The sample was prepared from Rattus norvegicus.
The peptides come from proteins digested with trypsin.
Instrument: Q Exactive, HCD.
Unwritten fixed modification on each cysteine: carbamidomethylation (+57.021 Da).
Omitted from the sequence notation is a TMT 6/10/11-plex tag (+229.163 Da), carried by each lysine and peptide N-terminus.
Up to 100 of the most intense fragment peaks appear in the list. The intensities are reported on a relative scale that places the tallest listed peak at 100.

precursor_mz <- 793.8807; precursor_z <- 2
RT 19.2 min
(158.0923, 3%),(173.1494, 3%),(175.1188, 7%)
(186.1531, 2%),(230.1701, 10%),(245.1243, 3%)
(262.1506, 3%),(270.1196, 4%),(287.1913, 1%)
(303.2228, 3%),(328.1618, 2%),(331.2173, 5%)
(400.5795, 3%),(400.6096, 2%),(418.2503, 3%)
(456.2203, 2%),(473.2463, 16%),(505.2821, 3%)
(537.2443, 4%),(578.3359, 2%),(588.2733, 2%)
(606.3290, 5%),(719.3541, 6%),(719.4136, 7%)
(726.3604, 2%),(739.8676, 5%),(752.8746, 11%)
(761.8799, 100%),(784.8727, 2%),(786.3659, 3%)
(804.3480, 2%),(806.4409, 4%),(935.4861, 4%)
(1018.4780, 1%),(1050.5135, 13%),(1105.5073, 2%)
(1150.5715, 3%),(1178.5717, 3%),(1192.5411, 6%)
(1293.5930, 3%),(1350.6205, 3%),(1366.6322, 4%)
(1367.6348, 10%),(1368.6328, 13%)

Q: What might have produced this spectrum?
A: TSSTLSEDQM[Oxidation]SR
Probability: 0.99
Close rivals: n/a

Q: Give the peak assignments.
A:
y1-NH3 158.0923
y1 175.1188
whole tag 230.1701
y2-NH3 245.1243
y2 262.1506
a1 303.2228
b1 331.2173
b2 418.2503
y4-CH4SO 473.2463
b3 505.2821
y4 537.2443
a4 578.3359
y5-CH4SO 588.2733
b4 606.3290
b5 719.4136
parent-CH4SO++ 761.8799
parent-H2O++ 784.8727
y7-CH4SO 804.3480
b6 806.4409
b7 935.4861
y9-CH4SO 1018.4780
b8 1050.5135
y10-CH4SO 1105.5073
a9 1150.5715
b9 1178.5717
y11-CH4SO 1192.5411

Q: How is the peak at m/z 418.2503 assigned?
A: The identity of the m/z 418.2503 peak is b2: the first 2 residues (TS), charge 1+.